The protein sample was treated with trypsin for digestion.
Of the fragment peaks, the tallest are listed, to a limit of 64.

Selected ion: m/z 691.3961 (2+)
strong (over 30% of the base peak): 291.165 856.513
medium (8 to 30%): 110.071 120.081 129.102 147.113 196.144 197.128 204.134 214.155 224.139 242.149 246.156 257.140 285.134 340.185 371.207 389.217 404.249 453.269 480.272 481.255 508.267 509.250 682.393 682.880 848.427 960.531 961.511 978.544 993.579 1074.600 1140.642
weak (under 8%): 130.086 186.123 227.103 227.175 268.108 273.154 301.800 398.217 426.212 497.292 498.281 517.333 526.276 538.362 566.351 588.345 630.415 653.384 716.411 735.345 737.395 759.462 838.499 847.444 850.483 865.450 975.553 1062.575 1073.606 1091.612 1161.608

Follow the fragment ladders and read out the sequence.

Precursor m/z = 691.3961, charge = 2+, neutral mass = 1380.778 Da.

From a start of water plus a proton (19.018), the y ions read from the C-terminal end:
y1 147.113: +128.095 = K
y2 204.134: +57.021 = G
y3 291.165: +87.031 = S
y4 404.249: +113.084 = L/I
y5 517.333: +113.084 = L/I
y6 630.415: +113.082 = L/I
y7 759.462: +129.047 = E
y8 856.513: +97.051 = P
y9 993.579: +137.066 = H
y10 1140.642: +147.063 = F
Interval from the last y ion to the full peptide (MH+): 241.14 = a gap (could be L/I + Q, in either order)

b series, read from the N-terminus, beginning at a proton (1.007):
b2 242.149: +241.142 = a gap (could be L/I + Q, in either order)
b3 389.217: +147.068 = F
b4 526.276: +137.059 = H
b ion 865.450: +339.174 = an open gap
b ion 978.544: +113.094 = L/I
b ion 1091.612: +113.068 = L/I
End of the b ladder to MH+ - H2O: 272.16 = an open gap

Putting the steps together: <241.142>FHPELLLSGK. This is not a full sequence. Read L as L or I.

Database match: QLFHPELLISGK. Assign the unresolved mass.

241.142 = QL (calculated 241.143)
Its calculated mass is 1380.777 Da, and the precursor gives 1380.778.

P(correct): 0.99
Ion assignments:
ion	m/z
y1	147.11
y2	204.13
y3	291.17
y4	404.25
y5	517.33
y6	630.42
y7	759.46
y8	856.51
y9	993.58
y9++	497.29
y10	1140.64
b2	242.15
b3	389.22
b4	526.28
b7	865.45
b8	978.54
b9	1091.61
y1-H2O	129.10
y1-NH3	130.09
y2-H2O	186.12
y3-H2O	273.15
y8-H2O	838.50
y9-H2O	975.55
b2-H2O	224.14
b3-H2O	371.21
b4-H2O	508.27
b4-NH3	509.25
b6-NH3	735.35
b7-H2O	847.44
b7-NH3	848.43
b8-H2O	960.53
b8-NH3	961.51
b8-NH3++	481.26
b9-H2O	1073.61
b9-NH3	1074.60
a2	214.16
a4	498.28
precursor-H2O++	682.39
precursor-NH3++	682.88
internal PE	227.10
internal LL	227.18
internal FH-CO	257.14
internal FH	285.13
internal PEL	340.19
internal LFH	398.22
internal PELL	453.27
internal PELLI	566.35
internal PELLIS	653.38
immonium H	110.07
immonium F	120.08